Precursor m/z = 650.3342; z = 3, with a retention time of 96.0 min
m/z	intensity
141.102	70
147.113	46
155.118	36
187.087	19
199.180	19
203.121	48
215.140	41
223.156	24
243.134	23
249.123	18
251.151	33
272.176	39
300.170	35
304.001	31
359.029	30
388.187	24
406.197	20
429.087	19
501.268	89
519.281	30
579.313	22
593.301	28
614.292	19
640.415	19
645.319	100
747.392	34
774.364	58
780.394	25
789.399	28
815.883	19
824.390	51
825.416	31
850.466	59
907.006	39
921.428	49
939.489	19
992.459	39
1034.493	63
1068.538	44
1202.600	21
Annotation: 147.11 y1 +K, 501.27 y4 +PEQ, 645.32 y6 +GS, 774.36 y7 +E, 921.43 y8 +F, 992.46 y9 +A, 1202.60 y11 +PL, 243.13 b2 +EI, 406.20 b3 +Y, 519.28 b4 +L, 747.39 b6 +VE, 388.19 b3-H2O, 215.14 a2
Candidate: EIYLVEPLAFEGSPEQK
ID confidence: 0.99
Modified residues: none
Elemental formula: C90H137N19O29
Calculated mass: 1947.9830 Da
Cleavages seen: 10 of 16
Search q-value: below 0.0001
Species: Bos taurus
Neutral mass: 1947.981 Da

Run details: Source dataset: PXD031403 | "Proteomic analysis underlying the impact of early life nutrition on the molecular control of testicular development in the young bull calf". The sample material stems from Bos taurus. For digestion, trypsin was used. These are HCD spectra acquired on Q Exactive.